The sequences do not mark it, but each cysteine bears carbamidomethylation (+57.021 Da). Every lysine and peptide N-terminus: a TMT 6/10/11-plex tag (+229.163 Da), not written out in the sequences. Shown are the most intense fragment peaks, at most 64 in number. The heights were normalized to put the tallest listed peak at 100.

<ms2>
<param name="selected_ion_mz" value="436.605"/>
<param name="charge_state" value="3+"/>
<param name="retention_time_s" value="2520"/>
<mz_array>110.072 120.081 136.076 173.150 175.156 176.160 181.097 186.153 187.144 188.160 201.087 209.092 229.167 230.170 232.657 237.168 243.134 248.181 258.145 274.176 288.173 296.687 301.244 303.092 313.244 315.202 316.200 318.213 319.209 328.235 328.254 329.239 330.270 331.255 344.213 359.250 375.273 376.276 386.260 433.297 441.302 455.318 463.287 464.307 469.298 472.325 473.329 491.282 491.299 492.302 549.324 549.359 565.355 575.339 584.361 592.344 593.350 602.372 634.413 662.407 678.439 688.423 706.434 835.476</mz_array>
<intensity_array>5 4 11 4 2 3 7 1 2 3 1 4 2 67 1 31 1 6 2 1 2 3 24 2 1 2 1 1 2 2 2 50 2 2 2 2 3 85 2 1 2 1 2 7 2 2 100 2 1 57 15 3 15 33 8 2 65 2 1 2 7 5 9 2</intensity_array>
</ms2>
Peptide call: VYTLEPK
Estimated probability: 0.98
Molecular formula: C56[13C]8H104N10[15N]2O16
Calculated mass: 1306.7902 Da
Share of listed intensity explained: 84%
Cleavages seen: 6 of 6
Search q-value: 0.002
From protein: Plasmepsin III (PMIII, Q8IM15)
Observed mass: 1306.793 Da
Residues the ladder does not order: none
Peaks accounted for:
m/z 376.276: y1
m/z 473.329: y2
m/z 237.168: y2²⁺
m/z 602.372: y3
m/z 329.239: b1
m/z 492.302: b2
m/z 593.350: b3
m/z 706.434: b4
m/z 835.476: b5
m/z 359.250: y1-NH3
m/z 455.318: y2-H2O
m/z 584.361: y3-H2O
m/z 575.339: b3-H2O
m/z 688.423: b4-H2O
m/z 301.244: a1
m/z 464.307: a2
m/z 565.355: a3
m/z 678.439: a4
m/z 243.134: internal LE
m/z 136.076: imm(Y)
m/z 230.170: intact tag

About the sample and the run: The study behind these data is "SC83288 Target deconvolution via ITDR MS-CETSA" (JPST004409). Taxonomy: Plasmodium falciparum. Target deconvolution of the antimalarial compound SC83288 in live Plasmodium falciparum using isothermal dose-response mass spectrometry cellular thermal shift assay (ITDR-MS-CETSA). Cells were treated with a 10-point drug concentration range plus DMSO, heated at one of four temperatures (37, 50, 55, 60 °C), and the dose series was multiplexed by TMT labelling and split into 20 high-pH fractions per temperature. Enzymatic digestion was performed using trypsin. Acquired on Q Exactive with HCD.